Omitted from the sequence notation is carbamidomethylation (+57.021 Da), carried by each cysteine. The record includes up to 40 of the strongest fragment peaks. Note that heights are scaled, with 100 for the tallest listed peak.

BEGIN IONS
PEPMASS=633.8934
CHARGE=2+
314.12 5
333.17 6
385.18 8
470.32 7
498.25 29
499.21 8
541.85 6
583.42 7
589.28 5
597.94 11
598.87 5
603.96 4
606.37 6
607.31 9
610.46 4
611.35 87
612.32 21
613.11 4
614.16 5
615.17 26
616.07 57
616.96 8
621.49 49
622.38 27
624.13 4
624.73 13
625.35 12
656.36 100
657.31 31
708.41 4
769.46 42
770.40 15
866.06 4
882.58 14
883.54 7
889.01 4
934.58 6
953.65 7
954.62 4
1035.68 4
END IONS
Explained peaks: 333.17 y3 | 656.36 y6 | 769.46 y7 | 882.58 y8 | 953.65 y9 | 541.85 y10++ | 314.12 b3 | 385.18 b4 | 498.25 b5 | 611.35 b6 | 708.41 b7 | 934.58 b9 | 1035.68 b10 | 470.32 a5 | 583.42 a6 | 624.73 precursor-H2O++ | 499.21 b5 isotope | 612.32 b6 isotope | 657.31 y6 isotope | 770.40 y7 isotope | 883.54 y8 isotope | 954.62 y9 isotope
Interpretation: ALEALLPLLTGR
Reliability: very strong
Mods: none
Monoisotopic mass: 1265.7707 Da
Source protein: HECT-type E3 ubiquitin transferase (CHLRE_01g012450v5, A0A2K3E5J0)
Position in protein: 749-760
Protein's organism: Chlamydomonas reinhardtii
Observed mass: 1265.772 Da

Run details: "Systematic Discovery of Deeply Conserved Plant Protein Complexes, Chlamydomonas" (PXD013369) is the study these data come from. Biological source: Chlamydomonas reinhardtii. Conditions of this sample: run type: fraction series; strain: UTEX 2337 (cell wall-less); material: whole cells; extract: nuclear extract (CelLytic PN kit); method: size exclusion fractionation (BioSep-SEC-s4000), Orbitrap Fusion; fraction: 14. Proteins were subjected to digestion with trypsin. Low-resolution MS/MS; allow 0.5 m/z on fragment masses.